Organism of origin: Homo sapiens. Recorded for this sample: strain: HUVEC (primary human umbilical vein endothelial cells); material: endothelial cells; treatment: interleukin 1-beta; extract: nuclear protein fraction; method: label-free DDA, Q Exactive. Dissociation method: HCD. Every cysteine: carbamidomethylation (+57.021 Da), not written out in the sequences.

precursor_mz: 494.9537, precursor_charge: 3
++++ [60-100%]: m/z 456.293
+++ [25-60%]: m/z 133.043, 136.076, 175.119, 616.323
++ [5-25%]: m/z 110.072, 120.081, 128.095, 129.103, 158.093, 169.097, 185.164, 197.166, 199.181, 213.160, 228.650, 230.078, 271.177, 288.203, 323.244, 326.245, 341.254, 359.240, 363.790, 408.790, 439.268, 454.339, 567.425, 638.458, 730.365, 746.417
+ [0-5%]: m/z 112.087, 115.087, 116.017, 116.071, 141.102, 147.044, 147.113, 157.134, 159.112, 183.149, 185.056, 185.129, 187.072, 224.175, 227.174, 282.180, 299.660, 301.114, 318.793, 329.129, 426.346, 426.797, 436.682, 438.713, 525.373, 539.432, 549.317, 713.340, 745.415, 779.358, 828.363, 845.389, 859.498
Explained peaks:
112.087: R-NH3 immonium
133.043: C(cam) immonium
141.102: internal-PA-CO
157.134: internal-LA-CO
158.093: y(1)-NH3
169.097: internal-PA
175.119: y(1)
185.129: internal-LA
185.164: internal-LV-CO
187.072: internal-AN[Deamidated]
199.181: internal-IL-CO
213.160: internal-LV
224.175: b(2)-H2O
227.174: internal-IL
228.650: y(4)++
230.078: internal-N[Deamidated]N
271.177: y(2)-NH3
282.180: internal-PAL
288.203: y(2)
301.114: internal-AN[Deamidated]N
323.244: b(3)-H2O
326.245: internal-LVI
329.129: internal-CPA
341.254: b(3)
359.240: y(3)
426.346: a(4)
439.268: y(4)-NH3
454.339: b(4)
456.293: y(4)
539.432: a(5)
567.425: b(5)
616.323: y(5)
638.458: b(6)
713.340: y(6)-NH3
730.365: y(6)
828.363: y(7)-NH3
845.389: y(7)
Plausible peptides:
1. KLVILAN[Deamidated]NCPALR: 98%
Modifications: deamidation on N7
Formula: C65H115N19O18S
Calculated monoisotopic mass: 1481.8388 Da
Precursor mass error: +0.3 ppm
Bond coverage: 10 of 12
Protein match: Large ribosomal subunit protein eL30 (RPL30, P62888)
Taxon: Homo sapiens